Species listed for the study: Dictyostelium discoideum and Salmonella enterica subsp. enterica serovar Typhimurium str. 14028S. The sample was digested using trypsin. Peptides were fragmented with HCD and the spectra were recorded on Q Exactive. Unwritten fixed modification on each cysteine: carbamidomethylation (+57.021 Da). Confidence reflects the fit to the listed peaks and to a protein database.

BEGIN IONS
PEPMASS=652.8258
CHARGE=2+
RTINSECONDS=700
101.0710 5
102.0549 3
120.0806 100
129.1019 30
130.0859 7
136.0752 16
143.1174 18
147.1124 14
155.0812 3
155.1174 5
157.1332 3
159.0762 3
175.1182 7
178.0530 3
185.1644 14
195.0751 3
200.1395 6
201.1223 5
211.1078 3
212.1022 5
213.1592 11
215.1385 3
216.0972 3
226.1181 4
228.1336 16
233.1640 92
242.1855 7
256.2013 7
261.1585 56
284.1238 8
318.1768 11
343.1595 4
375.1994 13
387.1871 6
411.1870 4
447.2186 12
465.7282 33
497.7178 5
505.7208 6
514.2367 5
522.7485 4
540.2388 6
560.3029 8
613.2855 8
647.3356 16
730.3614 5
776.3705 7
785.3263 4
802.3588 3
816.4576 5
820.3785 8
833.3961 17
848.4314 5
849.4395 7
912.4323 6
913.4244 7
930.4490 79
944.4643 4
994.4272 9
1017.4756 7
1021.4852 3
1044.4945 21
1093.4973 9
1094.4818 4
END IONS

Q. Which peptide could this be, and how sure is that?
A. FLNPGESLEGNK, 99%

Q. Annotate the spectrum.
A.
120.0806,F immonium
233.1640,a(2)
930.4490,y(9)
261.1585,b(2)
465.7282,y(9)++
129.1019,y(1)-H2O
1044.4945,b(10)
833.3961,y(8)
228.1336,int LN
647.3356,y(6)
147.1124,y(1)
375.1994,b(3)
447.2186,y(4)
318.1768,y(3)
284.1238,int PGE
560.3029,y(5)
913.4244,y(9)-NH3
130.0859,y(1)-NH3
776.3705,y(7)
200.1395,int LN-CO
387.1871,int GESL
912.4323,y(9)-H2O
514.2367,y(10)-NH3++
212.1022,int NP
201.1223,int SL
522.7485,y(10)++
102.0549,E immonium
155.0812,int PG

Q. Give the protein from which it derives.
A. Major vault protein alpha (mvpA, P34118, Dictyostelium discoideum), residues 309 to 320.

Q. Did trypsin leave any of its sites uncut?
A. None present.

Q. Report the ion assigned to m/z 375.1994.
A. At m/z 375.1994 the ion is b(3), which denotes the first 3 residues (FLN), charge 1+.